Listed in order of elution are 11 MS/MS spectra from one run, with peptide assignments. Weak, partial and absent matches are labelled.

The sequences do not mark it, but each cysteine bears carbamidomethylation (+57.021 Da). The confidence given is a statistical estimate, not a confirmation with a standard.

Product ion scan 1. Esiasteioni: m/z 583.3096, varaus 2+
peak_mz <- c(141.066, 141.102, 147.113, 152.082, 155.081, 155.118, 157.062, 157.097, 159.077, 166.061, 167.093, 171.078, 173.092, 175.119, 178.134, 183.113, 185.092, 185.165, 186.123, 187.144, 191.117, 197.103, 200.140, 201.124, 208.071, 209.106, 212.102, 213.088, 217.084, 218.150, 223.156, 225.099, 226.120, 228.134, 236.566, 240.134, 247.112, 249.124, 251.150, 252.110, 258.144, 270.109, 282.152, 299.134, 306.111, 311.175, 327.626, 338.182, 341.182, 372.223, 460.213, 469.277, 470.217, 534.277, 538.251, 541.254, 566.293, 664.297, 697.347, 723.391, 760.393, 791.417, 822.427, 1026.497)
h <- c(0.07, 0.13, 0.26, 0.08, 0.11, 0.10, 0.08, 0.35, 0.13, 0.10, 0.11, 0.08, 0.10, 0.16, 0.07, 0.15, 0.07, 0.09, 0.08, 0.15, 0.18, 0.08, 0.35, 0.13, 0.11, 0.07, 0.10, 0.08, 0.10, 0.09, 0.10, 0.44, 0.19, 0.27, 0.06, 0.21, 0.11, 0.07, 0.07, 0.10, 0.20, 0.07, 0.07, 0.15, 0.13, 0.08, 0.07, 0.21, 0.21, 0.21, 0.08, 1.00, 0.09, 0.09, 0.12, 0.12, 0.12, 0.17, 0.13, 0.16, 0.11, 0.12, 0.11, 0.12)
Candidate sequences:
1) GVAFAHNPPQK: 99%
Elemental formula: C53H80N16O14
Precursor mass error: +0.6 ppm
Cleavages seen: 6 of 10
Measured neutral mass: 1164.605 Da
What each peak is: 147.113 y1; 157.097 b2; 200.140 a3; 228.134 b3; 258.144 y2-NH3; 372.223 y3; 469.277 y4; 470.217 internal-FAHN; 566.293 y5-NH3; 697.347 b7; 791.417 y7

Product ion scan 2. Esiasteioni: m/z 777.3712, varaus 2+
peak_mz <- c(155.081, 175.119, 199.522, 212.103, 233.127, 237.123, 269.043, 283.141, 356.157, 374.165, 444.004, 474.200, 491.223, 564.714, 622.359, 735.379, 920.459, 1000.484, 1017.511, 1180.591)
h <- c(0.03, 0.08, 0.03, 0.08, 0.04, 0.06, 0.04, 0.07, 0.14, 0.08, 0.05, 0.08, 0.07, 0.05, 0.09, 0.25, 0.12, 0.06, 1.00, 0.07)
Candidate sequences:
1) SGQTYPGQPYTGAAR: 90%
Elemental formula: C67H100N20O23
Precursor mass error: +0.5 ppm
Cleavages seen: 5 of 14
Measured neutral mass: 1552.728 Da
What each peak is: 155.081 internal-PG; 175.119 y1; 283.141 internal-PGQ; 356.157 b4-H2O; 374.165 b4; 735.379 y7; 920.459 y9; 1000.484 y10-NH3; 1017.511 y10

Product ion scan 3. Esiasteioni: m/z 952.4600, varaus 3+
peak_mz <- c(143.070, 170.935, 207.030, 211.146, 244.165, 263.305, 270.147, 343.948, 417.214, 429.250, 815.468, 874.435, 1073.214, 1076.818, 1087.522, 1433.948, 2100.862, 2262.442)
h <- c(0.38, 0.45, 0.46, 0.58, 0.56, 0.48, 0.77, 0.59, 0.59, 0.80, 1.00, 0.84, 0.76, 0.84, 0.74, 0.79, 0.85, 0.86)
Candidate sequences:
1) LPPSHPDYTSTVTSSPTAAASTQEGGAPK: 60%
Measured neutral mass: 2854.358 Da
What each peak is: 211.146 b2; 244.165 y2; 270.147 internal-PTA; 429.250 y5; 874.435 y9

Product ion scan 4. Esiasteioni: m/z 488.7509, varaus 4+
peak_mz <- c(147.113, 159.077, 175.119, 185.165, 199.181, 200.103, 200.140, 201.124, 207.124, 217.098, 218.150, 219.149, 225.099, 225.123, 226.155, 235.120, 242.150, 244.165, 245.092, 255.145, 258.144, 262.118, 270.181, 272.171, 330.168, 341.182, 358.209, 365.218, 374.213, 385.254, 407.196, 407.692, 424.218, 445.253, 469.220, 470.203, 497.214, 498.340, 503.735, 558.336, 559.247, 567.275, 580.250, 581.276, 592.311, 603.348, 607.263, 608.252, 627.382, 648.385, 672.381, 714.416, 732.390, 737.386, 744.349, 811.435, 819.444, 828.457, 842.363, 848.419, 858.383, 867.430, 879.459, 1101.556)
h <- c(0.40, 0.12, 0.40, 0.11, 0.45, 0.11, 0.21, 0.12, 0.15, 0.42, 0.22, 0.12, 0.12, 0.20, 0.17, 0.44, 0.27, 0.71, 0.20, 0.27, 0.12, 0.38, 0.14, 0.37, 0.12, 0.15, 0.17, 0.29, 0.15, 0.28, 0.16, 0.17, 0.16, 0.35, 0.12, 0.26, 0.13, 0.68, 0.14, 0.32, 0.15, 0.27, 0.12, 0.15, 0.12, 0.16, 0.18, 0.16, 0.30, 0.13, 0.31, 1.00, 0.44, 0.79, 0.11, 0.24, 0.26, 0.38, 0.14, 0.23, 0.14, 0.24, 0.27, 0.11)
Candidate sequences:
1) IIQPFDHPHFQAYNPK: 90%
Elemental formula: C93H130N24O23
Precursor mass error: +0.2 ppm
Cleavages seen: 6 of 15
Measured neutral mass: 1950.974 Da
What each peak is: 147.113 y1; 199.181 a2; 226.155 y2-H2O; 244.165 y2; 341.182 y3-NH3; 358.209 y3; 592.311 y5; 867.430 y7; 1101.556 y9

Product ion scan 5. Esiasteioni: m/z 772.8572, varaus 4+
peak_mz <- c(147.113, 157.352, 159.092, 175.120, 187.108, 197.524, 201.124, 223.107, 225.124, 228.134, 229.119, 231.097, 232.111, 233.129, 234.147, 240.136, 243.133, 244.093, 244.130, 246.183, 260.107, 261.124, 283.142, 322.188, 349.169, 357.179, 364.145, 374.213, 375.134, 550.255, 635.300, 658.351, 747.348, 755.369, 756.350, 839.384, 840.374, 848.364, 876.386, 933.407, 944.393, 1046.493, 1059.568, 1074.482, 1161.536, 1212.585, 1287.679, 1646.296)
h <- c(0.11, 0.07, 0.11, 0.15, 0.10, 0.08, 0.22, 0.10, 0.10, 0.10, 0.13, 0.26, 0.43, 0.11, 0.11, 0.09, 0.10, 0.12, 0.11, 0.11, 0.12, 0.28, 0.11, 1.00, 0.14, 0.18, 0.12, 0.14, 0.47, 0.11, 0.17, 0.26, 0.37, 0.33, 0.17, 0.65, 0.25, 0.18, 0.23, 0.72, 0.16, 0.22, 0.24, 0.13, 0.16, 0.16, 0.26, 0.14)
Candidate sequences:
1) DKGHCQIPYITEEDQLDIGEFYDFR: 90%
Elemental formula: C137H198N34O46S
Precursor mass error: +2.5 ppm
Cleavages seen: 10 of 24
Measured neutral mass: 3087.400 Da
What each peak is: 175.120 y1; 244.130 b2; 283.142 b3-H2O; 322.188 y2; 357.179 internal-DQL; 550.255 b9^2; 747.348 y5; 839.384 b7; 876.386 y6; 933.407 y7; 1046.493 y8; 1212.585 b10

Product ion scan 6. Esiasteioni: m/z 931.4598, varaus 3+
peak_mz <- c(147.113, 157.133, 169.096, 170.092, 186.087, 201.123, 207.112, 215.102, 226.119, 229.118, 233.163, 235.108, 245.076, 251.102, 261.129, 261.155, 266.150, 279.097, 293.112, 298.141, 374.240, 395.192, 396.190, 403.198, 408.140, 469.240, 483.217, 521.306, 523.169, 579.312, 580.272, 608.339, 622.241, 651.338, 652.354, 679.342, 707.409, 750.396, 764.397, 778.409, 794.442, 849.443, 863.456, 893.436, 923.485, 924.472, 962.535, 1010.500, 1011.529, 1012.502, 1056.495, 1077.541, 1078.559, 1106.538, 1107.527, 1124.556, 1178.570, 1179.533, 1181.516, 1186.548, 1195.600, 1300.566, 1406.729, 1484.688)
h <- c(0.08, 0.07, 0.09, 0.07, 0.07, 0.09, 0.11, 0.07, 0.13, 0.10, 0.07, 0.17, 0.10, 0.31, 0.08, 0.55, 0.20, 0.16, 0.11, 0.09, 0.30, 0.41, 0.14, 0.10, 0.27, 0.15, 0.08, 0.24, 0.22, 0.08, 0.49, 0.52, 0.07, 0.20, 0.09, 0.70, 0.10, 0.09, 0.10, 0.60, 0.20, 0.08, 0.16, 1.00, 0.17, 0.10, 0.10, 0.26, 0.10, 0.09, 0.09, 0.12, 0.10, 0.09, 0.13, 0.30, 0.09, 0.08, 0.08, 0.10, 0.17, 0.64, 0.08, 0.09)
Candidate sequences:
1) IAPPAEGQVVDYEDLANSESVSFLNK: 99%
Elemental formula: C123H190N30O44
Precursor mass error: +0.8 ppm
Cleavages seen: 17 of 25
Measured neutral mass: 2791.358 Da
What each peak is: 147.113 y1; 157.133 a2; 261.155 y2; 266.150 internal-APP; 298.141 internal-PAE; 374.240 y3; 395.192 internal-PPAE; 408.140 internal-DYE; 483.217 internal-PAEGQ; 521.306 y4; 523.169 internal-DYED; 579.312 b6; 580.272 internal-PPAEGQ; 608.339 y5; 707.409 y6; 764.397 b8; 794.442 y7; 863.456 b9; 923.485 y8; 962.535 b10; 1010.500 y9; 1077.541 b11; 1106.538 y10-H2O; 1107.527 y20^2; 1124.556 y10; 1178.570 y11-NH3; 1195.600 y11; 1484.688 b14

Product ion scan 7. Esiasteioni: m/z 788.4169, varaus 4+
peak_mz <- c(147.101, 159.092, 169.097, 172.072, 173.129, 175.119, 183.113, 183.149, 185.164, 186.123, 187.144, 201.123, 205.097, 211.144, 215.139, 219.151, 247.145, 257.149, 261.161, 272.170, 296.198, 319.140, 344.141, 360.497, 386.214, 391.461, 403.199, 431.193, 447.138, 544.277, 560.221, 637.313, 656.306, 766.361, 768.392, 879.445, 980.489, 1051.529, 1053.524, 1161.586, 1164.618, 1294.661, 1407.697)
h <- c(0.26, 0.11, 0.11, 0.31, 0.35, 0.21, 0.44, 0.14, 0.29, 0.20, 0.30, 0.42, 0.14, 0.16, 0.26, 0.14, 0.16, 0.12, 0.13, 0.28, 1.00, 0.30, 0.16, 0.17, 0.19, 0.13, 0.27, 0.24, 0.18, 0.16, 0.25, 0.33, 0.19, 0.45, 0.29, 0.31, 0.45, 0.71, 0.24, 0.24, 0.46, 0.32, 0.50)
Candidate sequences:
1) VTLVFGNVSEDDILLKNELATLENHNPR: 90%
Elemental formula: C138H224N38O46
Precursor mass error: +0.9 ppm
Cleavages seen: 13 of 27
Measured neutral mass: 3149.638 Da
What each peak is: 172.072 internal-GN; 173.129 a2; 175.119 y1; 183.113 b2-H2O; 187.144 internal-TL-CO; 201.123 b2; 205.097 internal-FG; 215.139 internal-TL; 219.151 internal-VF-CO; 247.145 internal-VF; 272.170 y2; 296.198 b3-H2O; 319.140 internal-FGN; 386.214 y3; 447.138 internal-SEDD; 637.313 y5; 766.361 y6; 768.392 y13^2; 879.445 y7; 980.489 y8; 1051.529 y9; 1161.586 b11; 1164.618 y10; 1407.697 y12

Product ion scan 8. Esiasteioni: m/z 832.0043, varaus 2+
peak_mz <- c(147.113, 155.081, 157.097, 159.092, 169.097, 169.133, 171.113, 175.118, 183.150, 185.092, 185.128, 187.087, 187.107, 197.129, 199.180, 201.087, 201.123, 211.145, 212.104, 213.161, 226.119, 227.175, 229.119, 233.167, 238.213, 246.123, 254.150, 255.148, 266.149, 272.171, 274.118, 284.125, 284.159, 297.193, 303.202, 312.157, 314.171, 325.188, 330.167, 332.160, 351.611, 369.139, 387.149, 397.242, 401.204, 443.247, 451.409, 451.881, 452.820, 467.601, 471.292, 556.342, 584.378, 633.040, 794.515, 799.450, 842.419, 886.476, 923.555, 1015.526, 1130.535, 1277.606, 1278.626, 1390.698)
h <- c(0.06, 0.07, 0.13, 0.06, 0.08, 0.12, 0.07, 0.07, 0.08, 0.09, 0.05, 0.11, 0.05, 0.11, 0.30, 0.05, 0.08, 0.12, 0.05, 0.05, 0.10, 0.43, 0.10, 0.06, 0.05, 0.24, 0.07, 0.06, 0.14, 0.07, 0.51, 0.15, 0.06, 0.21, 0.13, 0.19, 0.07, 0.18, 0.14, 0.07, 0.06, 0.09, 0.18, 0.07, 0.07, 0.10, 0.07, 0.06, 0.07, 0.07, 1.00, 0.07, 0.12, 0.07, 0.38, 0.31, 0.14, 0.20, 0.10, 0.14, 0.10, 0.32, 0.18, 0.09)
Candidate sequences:
1) LILTDLAEPIIPAGVK: 99%
Elemental formula: C78H135N17O22
Precursor mass error: -1.6 ppm
Cleavages seen: 8 of 15
Measured neutral mass: 1661.994 Da
What each peak is: 147.113 y1; 199.180 a2; 226.119 internal-PAG; 227.175 b2; 303.202 y3; 312.157 internal-LTD-H2O; 314.171 internal-LAE; 325.188 internal-PAGV; 330.167 internal-LTD; 401.204 internal-TDLA; 443.247 internal-ILTD; 471.292 y5; 556.342 b5; 584.378 y6; 794.515 y8; 923.555 y9
Likely interfering peptide: SWIFDESPFSPVPR, charge 2, m/z 832.41; its peaks: 175.118 y1; 272.171 y2; 274.118 b2; 799.450 y7; 886.476 y8; 1015.526 y9; 1390.698 y12

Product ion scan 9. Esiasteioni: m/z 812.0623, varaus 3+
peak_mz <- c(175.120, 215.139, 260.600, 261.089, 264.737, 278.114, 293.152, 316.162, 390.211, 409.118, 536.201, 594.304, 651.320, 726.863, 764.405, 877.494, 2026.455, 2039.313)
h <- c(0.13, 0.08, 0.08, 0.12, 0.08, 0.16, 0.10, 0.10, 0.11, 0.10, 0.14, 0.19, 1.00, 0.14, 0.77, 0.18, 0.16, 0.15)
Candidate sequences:
1) YNEELTLTFMSNNLIGGFNTR: 90%
Elemental formula: C107H164N28O35S
Precursor mass error: +0.7 ppm
Cleavages seen: 8 of 20
Measured neutral mass: 2433.165 Da
What each peak is: 175.120 y1; 215.139 internal-LT; 261.089 b2-NH3; 278.114 b2; 390.211 y3; 536.201 b4; 594.304 y5; 651.320 y6; 726.863 y13-H2O^2; 764.405 y7; 877.494 y8

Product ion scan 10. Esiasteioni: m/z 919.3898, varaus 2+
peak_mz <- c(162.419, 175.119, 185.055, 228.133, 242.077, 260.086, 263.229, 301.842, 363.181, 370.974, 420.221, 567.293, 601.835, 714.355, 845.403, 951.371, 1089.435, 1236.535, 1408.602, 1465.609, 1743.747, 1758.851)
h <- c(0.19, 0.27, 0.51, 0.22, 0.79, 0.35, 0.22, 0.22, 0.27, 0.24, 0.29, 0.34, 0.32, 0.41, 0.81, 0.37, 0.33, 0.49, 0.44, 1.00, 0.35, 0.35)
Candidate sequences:
1) DSGLGGDFEDMFFSGTR: 99%
Elemental formula: C79H112N20O29S
Precursor mass error: +1.4 ppm
Cleavages seen: 9 of 16
Measured neutral mass: 1836.765 Da
What each peak is: 175.119 y1; 185.055 b2-H2O; 228.133 internal-GLG; 242.077 b3-H2O; 260.086 b3; 420.221 y4; 567.293 y5; 714.355 y6; 845.403 y7; 1236.535 y10; 1408.602 y12; 1465.609 y13

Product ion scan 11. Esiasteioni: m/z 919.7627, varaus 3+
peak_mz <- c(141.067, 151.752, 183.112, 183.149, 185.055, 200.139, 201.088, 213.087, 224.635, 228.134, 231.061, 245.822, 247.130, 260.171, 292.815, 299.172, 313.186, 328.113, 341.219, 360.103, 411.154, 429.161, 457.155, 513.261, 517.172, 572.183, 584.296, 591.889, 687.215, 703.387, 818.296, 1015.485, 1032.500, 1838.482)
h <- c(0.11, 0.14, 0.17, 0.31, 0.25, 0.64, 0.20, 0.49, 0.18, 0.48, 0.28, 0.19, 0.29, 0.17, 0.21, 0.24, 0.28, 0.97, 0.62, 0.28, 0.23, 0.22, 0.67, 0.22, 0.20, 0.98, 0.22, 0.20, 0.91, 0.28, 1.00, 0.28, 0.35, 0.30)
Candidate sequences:
1) NLLAQYEAEIQAAANEPLPDDEDDL: 90%
Elemental formula: C118H181N29O47
Precursor mass error: -0.1 ppm
Cleavages seen: 6 of 24
Measured neutral mass: 2756.266 Da
What each peak is: 200.139 a2; 228.134 b2; 247.130 y2; 313.186 internal-LAQ; 328.113 internal-PDD; 341.219 b3; 360.103 internal-DDE; 457.155 internal-PDDE; 572.183 internal-PDDED; 687.215 internal-PDDEDD; 703.387 b6; 818.296 y7; 1015.485 b9-NH3; 1032.500 b9

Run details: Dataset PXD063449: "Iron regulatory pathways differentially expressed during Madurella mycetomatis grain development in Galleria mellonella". Organism: Madurella mycetomatis. Madurella mycetomatis grain formation was studied in a Galleria mellonella larval infection model by transcriptomics. Sample conditions: strain: MM55; material: mycelia; treatment: iron limitation; time: 7 days; medium: iron-deplete yeast nitrogen base with glucose and glutamine, pH 6.5; extract: SDS lysate, FASP tryptic digest. The proteins had been digested by trypsin. The instrument in this experiment was Q Exactive; ions were fragmented by HCD.